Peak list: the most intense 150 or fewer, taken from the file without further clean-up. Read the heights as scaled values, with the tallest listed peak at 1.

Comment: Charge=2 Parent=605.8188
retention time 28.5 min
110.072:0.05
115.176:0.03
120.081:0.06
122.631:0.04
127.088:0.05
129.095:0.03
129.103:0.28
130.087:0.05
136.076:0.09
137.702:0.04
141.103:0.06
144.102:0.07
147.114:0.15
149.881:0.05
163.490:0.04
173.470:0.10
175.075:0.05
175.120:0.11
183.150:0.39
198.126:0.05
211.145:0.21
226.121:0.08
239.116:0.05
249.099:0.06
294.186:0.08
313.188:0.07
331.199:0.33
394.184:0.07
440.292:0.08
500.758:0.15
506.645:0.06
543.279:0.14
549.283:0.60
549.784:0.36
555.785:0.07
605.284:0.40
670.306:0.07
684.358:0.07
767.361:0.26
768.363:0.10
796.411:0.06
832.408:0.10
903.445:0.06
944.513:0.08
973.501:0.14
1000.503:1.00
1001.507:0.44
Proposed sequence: LPPATSTPDPSK
Estimated confidence: secure, 99%
Alternatives: none
Modifications: none | Formula: C53H87N13O19 | Matched intensity: 62% | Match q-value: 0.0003 | Protein: SH3 domain-containing kinase-binding protein 1 (Sh3kbp1, Q8R550) | Protein's organism: Mus musculus
Assigned peaks:
- 147.114: y1
- 331.199: y3
- 543.279: y5
- 832.408: y8
- 903.445: y9
- 1000.503: y10
- 500.758: y10 2+
- 549.283: y11 2+
- 211.145: b2
- 129.103: y1-H2O
- 130.087: y1-NH3
- 313.188: y3-H2O
- 183.150: a2
- 549.784: y11 2+ isotope
- 1001.507: y10 isotope

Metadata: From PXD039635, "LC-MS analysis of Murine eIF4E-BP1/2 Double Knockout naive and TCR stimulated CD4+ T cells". Source species: Mus musculus. Digestion of the proteins employed trypsin. Instrument for these spectra: Orbitrap Fusion.